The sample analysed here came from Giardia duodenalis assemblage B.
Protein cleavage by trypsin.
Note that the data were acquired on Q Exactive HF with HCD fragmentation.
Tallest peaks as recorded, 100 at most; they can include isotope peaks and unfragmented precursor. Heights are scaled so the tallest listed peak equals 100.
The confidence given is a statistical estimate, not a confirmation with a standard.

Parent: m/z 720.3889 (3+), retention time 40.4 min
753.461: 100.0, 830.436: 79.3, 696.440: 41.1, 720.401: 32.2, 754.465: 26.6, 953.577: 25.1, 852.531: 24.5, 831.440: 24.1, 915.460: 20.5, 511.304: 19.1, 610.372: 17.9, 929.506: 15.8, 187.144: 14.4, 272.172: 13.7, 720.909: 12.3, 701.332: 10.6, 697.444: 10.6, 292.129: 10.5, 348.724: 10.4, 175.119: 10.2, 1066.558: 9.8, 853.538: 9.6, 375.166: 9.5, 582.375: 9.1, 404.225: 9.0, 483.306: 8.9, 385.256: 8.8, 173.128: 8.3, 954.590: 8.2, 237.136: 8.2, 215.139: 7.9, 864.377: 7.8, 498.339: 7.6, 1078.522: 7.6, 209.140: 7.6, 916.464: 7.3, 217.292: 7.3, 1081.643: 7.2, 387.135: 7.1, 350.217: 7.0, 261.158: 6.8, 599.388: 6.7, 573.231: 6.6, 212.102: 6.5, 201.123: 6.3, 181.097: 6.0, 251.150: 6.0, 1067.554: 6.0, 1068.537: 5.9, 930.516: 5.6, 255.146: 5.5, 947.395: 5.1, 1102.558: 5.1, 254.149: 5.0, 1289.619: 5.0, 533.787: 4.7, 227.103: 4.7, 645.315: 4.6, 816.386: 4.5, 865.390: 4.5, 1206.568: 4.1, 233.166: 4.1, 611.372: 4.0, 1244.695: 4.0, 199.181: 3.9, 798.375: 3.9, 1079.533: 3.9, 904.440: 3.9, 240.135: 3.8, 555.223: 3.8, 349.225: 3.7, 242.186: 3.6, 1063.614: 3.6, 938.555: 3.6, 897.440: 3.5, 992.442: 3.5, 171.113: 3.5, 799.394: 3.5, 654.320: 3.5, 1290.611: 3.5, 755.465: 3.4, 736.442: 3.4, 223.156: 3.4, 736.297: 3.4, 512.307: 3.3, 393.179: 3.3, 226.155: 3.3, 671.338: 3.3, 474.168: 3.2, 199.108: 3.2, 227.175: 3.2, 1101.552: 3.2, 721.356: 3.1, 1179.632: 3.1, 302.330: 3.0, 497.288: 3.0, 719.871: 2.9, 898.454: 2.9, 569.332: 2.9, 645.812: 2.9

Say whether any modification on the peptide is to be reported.
Yes, namely carbamidomethylation on C6.

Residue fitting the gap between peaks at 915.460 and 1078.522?
The match is tyrosine (Y): gap 163.062, residue mass 163.063.

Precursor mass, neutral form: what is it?
2158.145 Da, from (m/z − 1.00728) × 3.

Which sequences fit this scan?
TLKPEC(+57.02)SVYQTVGPTLLPR
Chance of being right: 99%

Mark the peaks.
y1 at 175.12 | y2 at 272.17 | y3 at 385.26 | y4 at 498.34 | y5 at 599.39 | y6 at 696.44 | y6++ at 348.72 | y7 at 753.46 | y8 at 852.53 | y9 at 953.58 | y10 at 1081.64 | y11 at 1244.70 | b2 at 215.14 | b5 at 569.33 | b7 at 816.39 | b8 at 915.46 | b9 at 1078.52 | b11++ at 654.32 | y2-NH3 at 255.15 | y7-NH3 at 736.44 | b7-H2O at 798.38 | b8-H2O at 897.44 | b11-H2O at 1289.62 | b11-H2O++ at 645.32 | a2 at 187.14 | PT-CO internal at 171.11 | TV-CO internal at 173.13 | PT-H2O internal at 181.10 | PT internal at 199.11 | LL-CO internal at 199.18 | TV internal at 201.12 | KP internal at 226.16 | PE internal at 227.10 | LL internal at 227.18 | LK internal at 242.19 | VGP internal at 254.15 | YQ internal at 292.13 | YQT-H2O internal at 375.17 | PEC(+57.02) internal at 387.14 | YQT internal at 393.18 | PEC(+57.02)S internal at 474.17 | PEC(+57.02)SV internal at 573.23 | PEC(+57.02)SVY internal at 736.30 | y6++ isotope at 349.23 | b11-H2O++ isotope at 645.81 | y6 isotope at 697.44 | y7 isotope at 754.47 | y7 2nd isotope at 755.47 | y8 isotope at 853.54 | b8 isotope at 916.46 | b9 isotope at 1079.53

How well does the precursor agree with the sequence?
The error is -0.3 ppm, given a calculated m/z of 720.3892.

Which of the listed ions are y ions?
y1, y2, y3, y4, y5, y6, y7, y8, y9, y10 and y11.